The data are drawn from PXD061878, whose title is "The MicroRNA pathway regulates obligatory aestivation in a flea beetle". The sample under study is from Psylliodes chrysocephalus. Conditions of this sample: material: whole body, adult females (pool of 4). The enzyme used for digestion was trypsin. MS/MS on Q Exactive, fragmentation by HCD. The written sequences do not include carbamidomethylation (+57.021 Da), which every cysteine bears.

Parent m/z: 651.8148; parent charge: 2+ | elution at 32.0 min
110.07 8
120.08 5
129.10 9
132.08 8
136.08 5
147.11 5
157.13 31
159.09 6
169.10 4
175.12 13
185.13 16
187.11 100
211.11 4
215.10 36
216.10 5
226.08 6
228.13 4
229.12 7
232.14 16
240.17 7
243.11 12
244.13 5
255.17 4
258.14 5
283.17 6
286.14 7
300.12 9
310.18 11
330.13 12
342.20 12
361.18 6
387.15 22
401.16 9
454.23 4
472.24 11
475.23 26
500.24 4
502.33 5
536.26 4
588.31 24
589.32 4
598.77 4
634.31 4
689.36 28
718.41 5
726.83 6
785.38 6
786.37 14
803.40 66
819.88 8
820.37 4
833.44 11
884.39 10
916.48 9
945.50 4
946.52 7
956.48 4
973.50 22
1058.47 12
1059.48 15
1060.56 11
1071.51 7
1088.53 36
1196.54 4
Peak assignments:
175.12	y1
187.11	a2
215.10	b2
216.10	NT internal
228.13	LN internal
232.14	y2
286.14	DGL internal
330.13	b3
361.18	y3
387.15	b4
472.24	a5
475.23	y4
500.24	b5
536.26	y10-NH3(2+)
588.31	y5
689.36	y6
785.38	y7-H2O
786.37	y7-NH3
803.40	y7
916.48	y8
956.48	y9-NH3
973.50	y9
1088.53	y10
Interpretation: DVDGLNTINEGR, probability 90%
PTMs: none; Molecular formula: C52H87N17O22; Backbone bonds with an ion: 10 of 11; Source protein: C-1-tetrahydrofolate synthase, cytoplasmic (PSYICH_LOCUS15104, A0A9P0GLG2); Residues: 154-165